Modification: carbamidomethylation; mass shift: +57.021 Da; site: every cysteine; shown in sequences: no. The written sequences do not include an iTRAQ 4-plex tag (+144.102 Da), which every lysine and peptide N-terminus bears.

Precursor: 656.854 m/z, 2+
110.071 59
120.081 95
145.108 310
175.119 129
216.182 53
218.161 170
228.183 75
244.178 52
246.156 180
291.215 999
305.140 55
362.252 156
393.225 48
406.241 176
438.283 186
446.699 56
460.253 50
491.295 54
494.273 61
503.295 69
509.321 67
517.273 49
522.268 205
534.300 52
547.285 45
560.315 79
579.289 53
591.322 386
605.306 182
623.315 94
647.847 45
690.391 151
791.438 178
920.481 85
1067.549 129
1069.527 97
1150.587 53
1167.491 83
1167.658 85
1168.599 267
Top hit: TFETVGQDK (very strong)
Molecular formula: C52[13C]6H93N13[15N]2O19; Calculated mass: 1311.6914 Da; Bonds covered: 8 of 8; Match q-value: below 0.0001; Organism: Mus musculus; Measured neutral mass: 1311.693 Da
Labelled peaks:
291.215: y1
406.241: y2
534.300: y3
591.322: y4
690.391: y5
791.438: y6
920.481: y7
1067.549: y8
246.156: b1
393.225: b2
522.268: b3
623.315: b4
517.273: y3-NH3
605.306: b4-H2O
218.161: a1
494.273: a3
647.847: precursor-H2O++
120.081: F immonium
145.108: intact tag

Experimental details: Organism(s): Mus musculus. Conditions of this sample: material: sperm; itraq mix: Cmtm4 knockout and wild type. The peptides result from digestion with trypsin. The mass spectrometer was Q Exactive.